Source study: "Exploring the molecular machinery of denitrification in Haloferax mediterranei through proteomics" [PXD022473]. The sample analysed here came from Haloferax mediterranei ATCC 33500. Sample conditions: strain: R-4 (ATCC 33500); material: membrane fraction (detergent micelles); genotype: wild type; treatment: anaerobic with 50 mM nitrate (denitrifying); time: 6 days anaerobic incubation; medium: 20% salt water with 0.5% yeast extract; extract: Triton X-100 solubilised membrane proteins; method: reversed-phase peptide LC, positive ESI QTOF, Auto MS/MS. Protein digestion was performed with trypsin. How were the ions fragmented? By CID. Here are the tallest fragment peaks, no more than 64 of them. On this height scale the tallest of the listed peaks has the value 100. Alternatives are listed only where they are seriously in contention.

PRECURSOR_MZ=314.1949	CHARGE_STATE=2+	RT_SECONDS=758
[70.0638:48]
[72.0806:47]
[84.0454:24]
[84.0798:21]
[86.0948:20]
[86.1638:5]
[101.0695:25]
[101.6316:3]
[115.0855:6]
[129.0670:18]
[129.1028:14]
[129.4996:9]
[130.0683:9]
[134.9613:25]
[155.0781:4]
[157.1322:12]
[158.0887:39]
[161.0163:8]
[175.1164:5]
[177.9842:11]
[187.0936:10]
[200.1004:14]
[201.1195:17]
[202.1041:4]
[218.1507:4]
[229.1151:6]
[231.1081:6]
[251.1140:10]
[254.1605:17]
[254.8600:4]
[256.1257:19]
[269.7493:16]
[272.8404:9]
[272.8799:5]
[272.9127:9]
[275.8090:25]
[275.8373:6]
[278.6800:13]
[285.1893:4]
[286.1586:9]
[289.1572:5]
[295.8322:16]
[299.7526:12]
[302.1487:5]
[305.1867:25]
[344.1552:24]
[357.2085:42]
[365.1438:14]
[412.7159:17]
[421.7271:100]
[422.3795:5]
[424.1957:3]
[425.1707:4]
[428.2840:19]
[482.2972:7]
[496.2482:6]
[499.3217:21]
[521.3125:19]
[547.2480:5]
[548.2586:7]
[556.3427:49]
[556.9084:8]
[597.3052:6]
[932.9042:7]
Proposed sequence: AGALPAK (confidence 0.80)
Neutral mass: 626.375 Da
Peak annotations: immonium P (70.06) | immonium K-NH3 (84.08) | immonium L/I (86.09) | a2 (101.07) | b2 (129.07) | y1-H2O (129.10) | b3 (200.10) | y2-NH3 (201.12) | y2 (218.15) | y6^2 (278.68) | p-H2O^2 (305.19) | y4 (428.28) | y5-NH3 (482.30) | y5 (499.32) | y6 (556.34)